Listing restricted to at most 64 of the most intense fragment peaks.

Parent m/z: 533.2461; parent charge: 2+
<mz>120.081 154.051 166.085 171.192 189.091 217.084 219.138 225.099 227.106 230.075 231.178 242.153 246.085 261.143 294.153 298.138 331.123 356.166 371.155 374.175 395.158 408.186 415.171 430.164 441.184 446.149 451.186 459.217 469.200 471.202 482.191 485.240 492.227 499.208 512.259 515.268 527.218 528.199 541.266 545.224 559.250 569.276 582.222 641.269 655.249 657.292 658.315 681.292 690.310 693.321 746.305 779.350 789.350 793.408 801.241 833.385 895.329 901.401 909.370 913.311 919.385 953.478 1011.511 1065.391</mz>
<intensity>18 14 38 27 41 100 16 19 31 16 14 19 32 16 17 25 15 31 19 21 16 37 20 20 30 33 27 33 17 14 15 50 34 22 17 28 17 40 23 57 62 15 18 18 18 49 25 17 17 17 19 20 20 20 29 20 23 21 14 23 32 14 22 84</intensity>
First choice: SEDNVIQNF (90%)
Error: +0.2 ppm; Intensity explained: 23%; Organism: Homo sapiens; Observed mass: 1064.478 Da; Order not fixed by the main ion series: S1-E2, D3-N4, Q7-N8
Identified fragments:
immonium F 120.081
y1+ 166.085
b2+ 217.084
y3+ 408.186
b4+ 446.149
b5-H2O+ 527.218
b5-NH3+ 528.199
b5+ 545.224
b6-NH3+ 641.269
b6+ 658.315

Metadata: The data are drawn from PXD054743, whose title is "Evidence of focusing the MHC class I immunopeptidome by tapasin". The sample analysed here came from Homo sapiens. The study asks whether the peptide-editing chaperone tapasin focuses the MHC class I peptide repertoire toward high-affinity ligands. MHC class I peptides were eluted from 721.220 cells engineered to express tapasin and one of three closely related allomorphs: HLA-B*44:02 (tapasin dependent), HLA-B*44:05 (tapasin independent) or HLA-B*44:05 W147A (tapasin dependent). The peptides of each line were fractionated into pools and analysed by mass spectrometry. Recorded for this sample: strain: LCL 721.220; material: B-lymphoblast cell line; genotype: HLA-B*44:05 with tapasin; extract: MHC class I immunoaffinity purified peptides, acid eluted; fraction: 6. The spectra come from peptides that were not subjected to protease digestion. MS used: TripleTOF 5600.